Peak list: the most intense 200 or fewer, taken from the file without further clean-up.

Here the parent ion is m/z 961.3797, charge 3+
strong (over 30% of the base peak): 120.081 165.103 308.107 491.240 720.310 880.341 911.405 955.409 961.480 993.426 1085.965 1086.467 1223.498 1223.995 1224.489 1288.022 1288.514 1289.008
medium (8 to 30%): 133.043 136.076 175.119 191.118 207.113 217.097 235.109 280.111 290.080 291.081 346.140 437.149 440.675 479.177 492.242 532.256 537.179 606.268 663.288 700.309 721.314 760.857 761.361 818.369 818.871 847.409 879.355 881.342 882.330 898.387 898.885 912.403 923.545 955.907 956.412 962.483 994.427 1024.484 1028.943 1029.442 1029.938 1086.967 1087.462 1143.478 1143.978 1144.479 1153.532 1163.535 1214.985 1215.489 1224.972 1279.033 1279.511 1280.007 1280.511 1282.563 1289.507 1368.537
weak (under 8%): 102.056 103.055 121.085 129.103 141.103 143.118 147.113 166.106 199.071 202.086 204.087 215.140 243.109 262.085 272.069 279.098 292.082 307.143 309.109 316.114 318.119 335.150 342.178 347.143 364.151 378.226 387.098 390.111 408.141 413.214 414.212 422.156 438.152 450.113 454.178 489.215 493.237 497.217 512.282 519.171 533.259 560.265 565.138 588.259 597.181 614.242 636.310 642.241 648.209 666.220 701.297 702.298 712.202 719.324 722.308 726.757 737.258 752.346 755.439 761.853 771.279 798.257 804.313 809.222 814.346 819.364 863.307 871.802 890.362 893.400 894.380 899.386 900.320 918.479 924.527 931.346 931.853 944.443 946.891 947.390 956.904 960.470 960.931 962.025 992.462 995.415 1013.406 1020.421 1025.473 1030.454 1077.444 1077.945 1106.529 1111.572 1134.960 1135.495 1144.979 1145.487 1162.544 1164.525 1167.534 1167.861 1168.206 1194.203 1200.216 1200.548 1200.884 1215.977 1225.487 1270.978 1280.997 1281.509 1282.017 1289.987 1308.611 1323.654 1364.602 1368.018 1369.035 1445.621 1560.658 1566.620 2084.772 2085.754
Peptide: FC(cam)EC(cam)DNFNC(cam)DRSNGLIC(cam)GGN(deam)GVC(cam)R
Match confidence: 99%
PTMs: carbamidomethylation on C2, carbamidomethylation on C4, carbamidomethylation on C9, carbamidomethylation on C17, deamidation on N20 and carbamidomethylation on C23
Chemical formula: C112H172N38O42S5
Intensity explained: 62%
Backbone bonds with an ion: 20 of 23
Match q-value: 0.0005
Source protein: Integrin beta-1 (Itgb1, P09055)
Protein positions: 552-575
Organism: Mus musculus
Peak identities: immonium E (102.056) | immonium F (120.081) | immonium F+i (121.085) | immonium C(cam) (133.043) | y1 (175.119) | internal C(cam)E-28 (262.085) | internal C(cam)E-18 (272.069) | a2 (280.111) | internal C(cam)E (290.080) | b2 (308.107) | b2+i (309.109) | y2 (335.150) | internal C(cam)DN (390.111) | b3 (437.149) | b3+i (438.152) | y8^2 (440.675) | internal C(cam)EC(cam) (450.113) | y4 (491.240) | y4+i (492.242) | y9^2 (497.217) | internal C(cam)DNF (537.179) | internal C(cam)EC(cam)D (565.138) | b4 (597.181) | y5 (606.268) | y6 (663.288) | b5 (712.202) | y7 (720.310) | y7+i (721.314) | y14-17^2 (752.346) | y14^2 (760.857) | y14^2+i (761.361) | b6-17 (809.222) | y15^2 (818.369) | y15^2+i (818.871) | y8-17 (863.307) | y8 (880.341) | y8+i (881.342) | y16^2 (898.387) | y16^2+i (898.885) | y16^2+2i (899.386) | y17-17^2 (946.891) | y17-17^2+i (947.390) | y17^2 (955.409) | y17^2+i (955.907) | y17^2+2i (956.412) | y9 (993.426) | y9+i (994.427) | y18-17^2 (1020.421) | y18^2 (1028.943) | y18^2+i (1029.442) | y18^2+2i (1029.938) | y19-17^2 (1077.444) | y19-17^2+i (1077.945) | y19^2 (1085.965) | y19^2+i (1086.467) | y19^2+2i (1086.967) | y19^2+3i (1087.462) | y20-17^2 (1134.960) | y20^2 (1143.478) | y20^2+i (1143.978) | y20^2+2i (1144.479) | y20^2+3i (1144.979) | y11 (1163.535) | y21-17^2 (1214.985) | y21-17^2+i (1215.489) | y21^2 (1223.498) | y21^2+i (1223.995) | y21^2+2i (1224.489) | y22-17^2 (1279.511) | y22-17^2+i (1280.007) | y22-17^2+2i (1280.511) | y22^2 (1288.022) | y22^2+i (1288.514) | y22^2+2i (1289.008) | y22^2+3i (1289.507) | y13 (1364.602) | y23^2 (1368.018)

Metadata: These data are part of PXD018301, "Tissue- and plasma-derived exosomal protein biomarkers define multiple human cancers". Species in the dataset: Homo sapiens and Mus musculus. Experimental condition: strain: AsPC-1 (pancreatic cancer cell line); material: exosomes from cell culture supernatant; extract: sequential ultracentrifugation, tryptic digest. Protease for the digest: trypsin. Frag. method: HCD.